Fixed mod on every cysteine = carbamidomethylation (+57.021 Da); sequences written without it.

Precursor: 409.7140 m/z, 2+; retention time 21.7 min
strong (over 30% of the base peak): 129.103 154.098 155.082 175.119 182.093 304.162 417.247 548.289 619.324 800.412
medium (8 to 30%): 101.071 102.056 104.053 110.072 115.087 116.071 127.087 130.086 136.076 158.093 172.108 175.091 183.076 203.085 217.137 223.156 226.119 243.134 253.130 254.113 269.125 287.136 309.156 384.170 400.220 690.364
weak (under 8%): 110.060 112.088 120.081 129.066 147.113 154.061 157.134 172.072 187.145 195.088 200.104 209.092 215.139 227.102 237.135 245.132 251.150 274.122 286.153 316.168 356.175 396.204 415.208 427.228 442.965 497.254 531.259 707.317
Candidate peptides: {"QAAMIER": "99%"}
Chemical formula: C33H59N11O11S
Bonds covered: 6 of 6
Stretches of unproven order: none
Fragment ions: 175.119 y1, 304.162 y2, 417.247 y3, 548.289 y4, 619.324 y5, 690.364 y6, 200.104 b2, 158.093 y1-NH3, 286.153 y2-H2O, 287.136 y2-NH3, 400.220 y3-NH3, 531.259 y4-NH3, 182.093 b2-H2O, 183.076 b2-NH3, 253.130 b3-H2O, 254.113 b3-NH3, 384.170 b4-H2O, 497.254 b5-H2O, 101.071 a1, 172.108 a2, 175.091 internal AM-CO, 203.085 internal AM, 215.139 internal IE-CO, 217.137 internal MI-CO, 243.134 internal IE, 245.132 internal MI, 274.122 internal AAM, 316.168 internal AMI, 102.056 E immonium, 104.053 M immonium, 112.088 R-NH3 immonium

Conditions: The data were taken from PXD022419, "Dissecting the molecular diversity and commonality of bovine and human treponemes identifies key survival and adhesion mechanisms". Sample conditions: material: cell pellet. The peptides result from digestion with trypsin. These spectra were measured on Q Exactive.